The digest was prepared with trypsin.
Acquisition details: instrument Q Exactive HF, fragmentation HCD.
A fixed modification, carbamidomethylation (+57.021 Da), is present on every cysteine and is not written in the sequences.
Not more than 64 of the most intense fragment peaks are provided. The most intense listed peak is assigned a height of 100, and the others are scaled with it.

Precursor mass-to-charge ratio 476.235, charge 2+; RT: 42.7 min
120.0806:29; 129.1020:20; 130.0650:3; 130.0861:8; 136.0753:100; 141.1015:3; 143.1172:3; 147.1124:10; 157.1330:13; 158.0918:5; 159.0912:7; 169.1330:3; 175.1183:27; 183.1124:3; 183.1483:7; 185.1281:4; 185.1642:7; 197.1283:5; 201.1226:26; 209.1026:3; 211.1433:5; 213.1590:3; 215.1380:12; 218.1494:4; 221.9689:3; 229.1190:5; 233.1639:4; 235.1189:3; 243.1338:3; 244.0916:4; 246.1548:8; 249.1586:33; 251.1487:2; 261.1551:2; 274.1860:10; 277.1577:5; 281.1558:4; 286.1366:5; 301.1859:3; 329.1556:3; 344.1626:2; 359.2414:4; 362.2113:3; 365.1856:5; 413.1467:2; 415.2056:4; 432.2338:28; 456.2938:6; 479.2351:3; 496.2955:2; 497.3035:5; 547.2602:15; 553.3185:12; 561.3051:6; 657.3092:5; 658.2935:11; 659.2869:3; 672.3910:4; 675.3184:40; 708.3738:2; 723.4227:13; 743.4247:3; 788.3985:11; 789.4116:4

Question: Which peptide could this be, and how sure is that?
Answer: YLQDWAR
Probability correct: 99%

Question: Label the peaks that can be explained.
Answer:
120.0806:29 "?"; 129.1020:20 "?"; 130.0650:3 "?"; 130.0861:8 "?"; 136.0753:100 "immonium Y"; 141.1015:3 "?"; 143.1172:3 "?"; 147.1124:10 "?"; 157.1330:13 "?"; 158.0918:5 "y_1-NH3"; 159.0912:7 "immonium W"; 169.1330:3 "?"; 175.1183:27 "y_1"; 183.1124:3 "?"; 183.1483:7 "?"; 185.1281:4 "?"; 185.1642:7 "?"; 197.1283:5 "?"; 201.1226:26 "?"; 209.1026:3 "?"; 211.1433:5 "?"; 213.1590:3 "?"; 215.1380:12 "?"; 218.1494:4 "?"; 221.9689:3 "?"; 229.1190:5 "?"; 233.1639:4 "?"; 235.1189:3 "?"; 243.1338:3 "?"; 244.0916:4 "int QD"; 246.1548:8 "y_2"; 249.1586:33 "a_2"; 251.1487:2 "?"; 261.1551:2 "?"; 274.1860:10 "?"; 277.1577:5 "?"; 281.1558:4 "?"; 286.1366:5 "?"; 301.1859:3 "?"; 329.1556:3 "y_5-H2O^2+"; 344.1626:2 "?"; 359.2414:4 "?"; 362.2113:3 "?"; 365.1856:5 "?"; 413.1467:2 "?"; 415.2056:4 "y_3-NH3"; 432.2338:28 "y_3"; 456.2938:6 "?"; 479.2351:3 "?"; 496.2955:2 "?"; 497.3035:5 "?"; 547.2602:15 "y_4"; 553.3185:12 "?"; 561.3051:6 "?"; 657.3092:5 "y_5-H2O"; 658.2935:11 "y_5-NH3"; 659.2869:3 "?"; 672.3910:4 "?"; 675.3184:40 "y_5"; 708.3738:2 "?"; 723.4227:13 "?"; 743.4247:3 "?"; 788.3985:11 "y_6"; 789.4116:4 "?"
Probable second peptide in the scan: DLGLGHLAR, charge 2, m/z 476.27; its peaks: 229.1190 -> b_2 | 286.1366 -> b_3 | 359.2414 -> y_3 | 496.2955 -> y_4 | 553.3185 -> y_5 | 723.4227 -> y_7